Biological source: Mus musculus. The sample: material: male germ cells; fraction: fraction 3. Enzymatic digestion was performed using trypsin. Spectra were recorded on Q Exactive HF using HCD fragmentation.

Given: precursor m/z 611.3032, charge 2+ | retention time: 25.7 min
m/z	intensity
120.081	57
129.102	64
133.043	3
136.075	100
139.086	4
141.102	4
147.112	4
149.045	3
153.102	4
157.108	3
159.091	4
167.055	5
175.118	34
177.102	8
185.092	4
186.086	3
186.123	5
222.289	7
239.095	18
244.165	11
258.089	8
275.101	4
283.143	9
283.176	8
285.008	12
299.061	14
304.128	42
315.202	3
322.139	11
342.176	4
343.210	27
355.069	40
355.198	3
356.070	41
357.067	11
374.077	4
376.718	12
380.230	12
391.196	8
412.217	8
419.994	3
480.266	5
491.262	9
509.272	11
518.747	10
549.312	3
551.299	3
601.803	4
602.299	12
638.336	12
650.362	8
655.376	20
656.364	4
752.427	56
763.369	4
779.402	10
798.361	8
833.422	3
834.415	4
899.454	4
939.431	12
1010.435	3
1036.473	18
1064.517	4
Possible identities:
  GKPC(+57.02)ETVFQR, 0.99
Mods: carbamidomethylation on C4
Chemical formula: C52H84N16O16S
Precursor mass error: -4.4 ppm
Share of listed intensity explained: 19%
Taxon: Mus musculus
Residues whose order the peaks leave open: G1-K2, V7-Q9
Annotated peaks:
120.081	57	imm(F)
129.102	64	none
133.043	3	imm(C(cam))
136.075	100	none
139.086	4	none
141.102	4	none
147.112	4	none
149.045	3	none
153.102	4	none
157.108	3	y1-H2O
159.091	4	none
167.055	5	none
175.118	34	y1
177.102	8	none
185.092	4	none
186.086	3	none
186.123	5	b2
222.289	7	none
239.095	18	none
244.165	11	none
258.089	8	none
275.101	4	none
283.143	9	none
283.176	8	b3
285.008	12	none
299.061	14	none
304.128	42	none
315.202	3	none
322.139	11	none
342.176	4	none
343.210	27	none
355.069	40	none
355.198	3	none
356.070	41	none
357.067	11	none
374.077	4	none
376.718	12	none
380.230	12	none
391.196	8	none
412.217	8	none
419.994	3	none
480.266	5	none
491.262	9	none
509.272	11	none
518.747	10	y8 2+
549.312	3	y4
551.299	3	none
601.803	4	none
602.299	12	precursor-H2O 2+
638.336	12	none
650.362	8	y5
655.376	20	none
656.364	4	none
752.427	56	none
763.369	4	none
779.402	10	y6
798.361	8	none
833.422	3	none
834.415	4	none
899.454	4	none
939.431	12	y7
1010.435	3	none
1036.473	18	none
1064.517	4	none
Further peaks fit a co-eluting peptide: KFDPMGQQTC(+57.02)SAHPAR (3+), giving y3 343.210, b3 391.196, y4 480.266, y5 551.299, y6 638.336, y7 798.361